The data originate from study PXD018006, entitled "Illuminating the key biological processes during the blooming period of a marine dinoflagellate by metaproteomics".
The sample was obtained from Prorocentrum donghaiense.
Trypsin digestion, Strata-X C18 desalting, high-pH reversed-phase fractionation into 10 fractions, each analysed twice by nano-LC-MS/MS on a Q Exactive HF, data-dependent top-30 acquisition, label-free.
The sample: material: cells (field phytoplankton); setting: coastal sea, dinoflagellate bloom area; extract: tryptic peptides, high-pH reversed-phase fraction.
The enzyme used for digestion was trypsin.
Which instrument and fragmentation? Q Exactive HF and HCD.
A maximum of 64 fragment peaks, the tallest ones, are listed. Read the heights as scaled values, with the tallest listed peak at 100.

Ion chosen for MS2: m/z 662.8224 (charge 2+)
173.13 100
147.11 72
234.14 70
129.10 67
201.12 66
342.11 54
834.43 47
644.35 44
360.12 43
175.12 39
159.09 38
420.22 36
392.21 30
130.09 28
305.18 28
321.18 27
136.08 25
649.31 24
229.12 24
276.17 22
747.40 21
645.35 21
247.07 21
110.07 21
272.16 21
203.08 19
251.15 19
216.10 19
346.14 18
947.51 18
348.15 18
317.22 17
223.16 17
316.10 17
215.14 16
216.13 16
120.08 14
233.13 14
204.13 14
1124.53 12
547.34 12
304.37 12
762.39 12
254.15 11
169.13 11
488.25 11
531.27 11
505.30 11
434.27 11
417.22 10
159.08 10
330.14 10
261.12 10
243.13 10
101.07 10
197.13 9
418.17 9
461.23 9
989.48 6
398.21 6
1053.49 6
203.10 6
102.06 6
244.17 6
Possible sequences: {"ETM[+15.9949]LSNQLSASK": 0.99}
Elemental formula: C53H93N15O22S
Monoisotopic mass: 1323.6340 Da
Precursor error: -2.9 ppm
Explained intensity: 35%
Cleavages seen: 8 of 11
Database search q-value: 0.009
Protein: Uncharacterized protein (PCOR1329_LOCUS30016, A0ABN9SJ92)
Peak identities:
173.13 100 <unassigned>
147.11 72 <y(1)>
234.14 70 <y(2)>
129.10 67 <y(1)-H2O>
201.12 66 <unassigned>
342.11 54 <unassigned>
834.43 47 <y(8)>
644.35 44 <unassigned>
360.12 43 <b(3)-H2O>
175.12 39 <unassigned>
159.09 38 <unassigned>
420.22 36 <unassigned>
392.21 30 <y(4)>
130.09 28 <y(1)-NH3>
305.18 28 <y(3)>
321.18 27 <unassigned>
136.08 25 <unassigned>
649.31 24 <unassigned>
229.12 24 <unassigned>
276.17 22 <unassigned>
747.40 21 <y(7)>
645.35 21 <unassigned>
247.07 21 <unassigned>
110.07 21 <unassigned>
272.16 21 <int LSA>
203.08 19 <unassigned>
251.15 19 <unassigned>
216.10 19 <unassigned>
346.14 18 <unassigned>
947.51 18 <y(9)>
348.15 18 <unassigned>
317.22 17 <unassigned>
223.16 17 <unassigned>
316.10 17 <unassigned>
215.14 16 <unassigned>
216.13 16 <y(2)-H2O>
120.08 14 <unassigned>
233.13 14 <unassigned>
204.13 14 <unassigned>
1124.53 12 <unassigned>
547.34 12 <unassigned>
304.37 12 <unassigned>
762.39 12 <unassigned>
254.15 11 <int LSA-H2O>
169.13 11 <unassigned>
488.25 11 <unassigned>
531.27 11 <unassigned>
505.30 11 <y(5)>
434.27 11 <unassigned>
417.22 10 <unassigned>
159.08 10 <unassigned>
330.14 10 <int SNQ>
261.12 10 <unassigned>
243.13 10 <unassigned>
101.07 10 <imm(Q)>
197.13 9 <unassigned>
418.17 9 <unassigned>
461.23 9 <unassigned>
989.48 6 <unassigned>
398.21 6 <unassigned>
1053.49 6 <unassigned>
203.10 6 <a(2)>
102.06 6 <a(1)>
244.17 6 <unassigned>